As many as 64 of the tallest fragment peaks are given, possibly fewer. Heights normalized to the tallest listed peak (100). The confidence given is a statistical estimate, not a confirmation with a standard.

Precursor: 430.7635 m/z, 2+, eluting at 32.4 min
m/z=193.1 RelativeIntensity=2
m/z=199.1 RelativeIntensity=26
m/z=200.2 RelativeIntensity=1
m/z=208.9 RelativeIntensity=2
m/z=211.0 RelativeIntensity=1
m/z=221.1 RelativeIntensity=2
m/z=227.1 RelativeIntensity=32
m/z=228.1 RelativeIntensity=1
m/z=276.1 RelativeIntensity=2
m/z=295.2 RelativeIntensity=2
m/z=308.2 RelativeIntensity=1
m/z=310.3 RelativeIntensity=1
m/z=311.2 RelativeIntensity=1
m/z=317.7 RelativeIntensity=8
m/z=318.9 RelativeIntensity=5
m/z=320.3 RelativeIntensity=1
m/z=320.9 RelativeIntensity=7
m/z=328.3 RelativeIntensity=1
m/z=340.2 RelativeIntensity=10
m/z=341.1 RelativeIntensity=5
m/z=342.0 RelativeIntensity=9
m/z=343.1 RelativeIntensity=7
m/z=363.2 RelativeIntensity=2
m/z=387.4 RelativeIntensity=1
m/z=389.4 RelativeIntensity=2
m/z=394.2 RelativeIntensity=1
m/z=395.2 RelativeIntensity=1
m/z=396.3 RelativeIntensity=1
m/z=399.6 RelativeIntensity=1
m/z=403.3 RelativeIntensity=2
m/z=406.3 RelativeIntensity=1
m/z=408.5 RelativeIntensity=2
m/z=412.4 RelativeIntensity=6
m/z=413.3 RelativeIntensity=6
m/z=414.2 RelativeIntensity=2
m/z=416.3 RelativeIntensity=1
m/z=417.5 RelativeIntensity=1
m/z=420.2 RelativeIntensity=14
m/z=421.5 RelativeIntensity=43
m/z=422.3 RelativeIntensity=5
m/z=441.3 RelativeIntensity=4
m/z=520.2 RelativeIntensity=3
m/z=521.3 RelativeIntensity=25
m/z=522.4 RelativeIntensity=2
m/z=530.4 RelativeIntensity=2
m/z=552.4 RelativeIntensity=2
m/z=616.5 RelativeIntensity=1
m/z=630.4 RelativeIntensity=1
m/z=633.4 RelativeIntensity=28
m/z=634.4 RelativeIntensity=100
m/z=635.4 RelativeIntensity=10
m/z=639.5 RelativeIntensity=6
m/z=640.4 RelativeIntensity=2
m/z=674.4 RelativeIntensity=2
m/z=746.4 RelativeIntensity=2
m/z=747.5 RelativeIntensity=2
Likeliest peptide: LIITGSTR (confidence 99%)
Mods: none
Precursor error: -0.3 ppm
Matched intensity: 66%
Cleavages seen: 3 of 7
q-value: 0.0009
Protein: ATP-dependent helicase/nuclease subunit A (addA, Q18AN9)
Protein's organism: Clostridioides difficile
Order not shown by the fragments: G5-R8
What each peak is:
199.1: a2
227.1: b2
317.7: y6 2+
340.2: b3
420.2: y4
421.5: parent-H2O 2+
441.3: b4
521.3: y5
522.4: y5 iso1
634.4: y6
635.4: y6 iso1

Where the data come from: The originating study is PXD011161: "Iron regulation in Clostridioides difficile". Sample origin: Clostridioides difficile 050-P50-2011. Experimental condition: material: cells (cytoplasmic proteome); genotype: wild type; treatment: high iron; dose: 15 µM iron; time: exponential growth phase; medium: Clostridium difficile minimal medium (CDMM). Digest: trypsin. Fragmentation by CID; spectra measured on LTQ Orbitrap Elite. Expect fragment mass errors of up to 0.5 m/z.